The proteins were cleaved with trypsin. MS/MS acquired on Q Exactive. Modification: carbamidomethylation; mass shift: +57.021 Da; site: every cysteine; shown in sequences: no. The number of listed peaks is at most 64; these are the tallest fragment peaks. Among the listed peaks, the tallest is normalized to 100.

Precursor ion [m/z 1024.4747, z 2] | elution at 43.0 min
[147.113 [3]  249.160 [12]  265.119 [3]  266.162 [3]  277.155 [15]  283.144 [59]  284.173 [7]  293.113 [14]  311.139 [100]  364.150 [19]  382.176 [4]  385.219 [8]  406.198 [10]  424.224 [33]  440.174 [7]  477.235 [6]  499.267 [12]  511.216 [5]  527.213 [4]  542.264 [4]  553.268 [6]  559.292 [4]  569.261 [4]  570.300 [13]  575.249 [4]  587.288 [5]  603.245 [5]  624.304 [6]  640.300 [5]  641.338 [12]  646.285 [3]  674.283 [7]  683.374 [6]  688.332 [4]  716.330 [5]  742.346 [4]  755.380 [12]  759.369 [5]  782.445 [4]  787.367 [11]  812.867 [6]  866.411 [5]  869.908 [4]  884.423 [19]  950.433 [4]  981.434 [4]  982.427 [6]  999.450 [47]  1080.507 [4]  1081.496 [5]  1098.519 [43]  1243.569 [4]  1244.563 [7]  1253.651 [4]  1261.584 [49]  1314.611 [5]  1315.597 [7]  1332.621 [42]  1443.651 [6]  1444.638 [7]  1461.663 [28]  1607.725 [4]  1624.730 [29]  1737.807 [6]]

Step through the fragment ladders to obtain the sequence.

From precursor m/z 1024.4747 and charge 2+, the neutral mass comes to 2046.935 Da.

y series, C-terminal residue first, counted from water plus a proton (19.018):
y1 147.113: +128.095 = K
y2 284.173: +137.060 = H
y3 385.219: +101.046 = T
y4 499.267: +114.048 = N
y5 570.300: +71.033 = A
y6 641.338: +71.038 = A
y7 755.380: +114.042 = N
y8 884.423: +129.043 = E
y9 999.450: +115.027 = D
y10 1098.519: +99.069 = V
y11 1261.584: +163.065 = Y
y12 1332.621: +71.037 = A
y13 1461.663: +129.042 = E
y14 1624.730: +163.067 = Y
y15 1737.807: +113.077 = L/I
Subtract the last y ion from the whole peptide (MH+): 310.14 = maybe F + Y; order not shown

Take a proton (1.007) as the start and read the b series from the N-terminus:
b2 311.139: +310.132 = maybe F + Y; order not shown
b3 424.224: +113.085 = L/I
b4 587.288: +163.064 = Y
b5 716.330: +129.042 = E
b6 787.367: +71.037 = A
b7 950.433: +163.066 = Y

Partial sequence: <gap 310.132>LYEAYVDENAANTHK. L stands for leucine or isoleucine, which have the same mass.

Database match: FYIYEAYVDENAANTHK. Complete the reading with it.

FY accounts for the 310.132 gap (calc. 310.132).
Calculated mass 2046.932 Da; observed 2046.935 Da.

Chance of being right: 99%
Assigned peaks: [(147.113, "y1 +K"), (284.173, "y2 +H"), (385.219, "y3 +T"), (499.267, "y4 +N"), (570.300, "y5 +A"), (641.338, "y6 +A"), (755.380, "y7 +N"), (884.423, "y8 +E"), (999.450, "y9 +D"), (1098.519, "y10 +V"), (1261.584, "y11 +Y"), (1332.621, "y12 +A"), (1461.663, "y13 +E"), (1624.730, "y14 +Y"), (812.867, "y14++"), (1737.807, "y15 +I"), (311.139, "b2 +FY"), (424.224, "b3 +I"), (587.288, "b4 +Y"), (716.330, "b5 +E"), (787.367, "b6 +A"), (950.433, "b7 +Y"), (266.162, "y2-H2O"), (866.411, "y8-H2O"), (981.434, "y9-H2O"), (982.427, "y9-NH3"), (1080.507, "y10-H2O"), (1081.496, "y10-NH3"), (1243.569, "y11-H2O"), (1244.563, "y11-NH3"), (1314.611, "y12-H2O"), (1315.597, "y12-NH3"), (1443.651, "y13-H2O"), (1444.638, "y13-NH3"), (283.144, "a2"), (559.292, "a4"), (688.332, "a5"), (759.369, "a6"), (249.160, "internal YI-CO"), (265.119, "internal YE-CO"), (277.155, "internal YI"), (293.113, "internal YE"), (364.150, "internal YEA"), (406.198, "internal IYE"), (477.235, "internal IYEA"), (527.213, "internal YEAY"), (569.261, "internal YIYE")]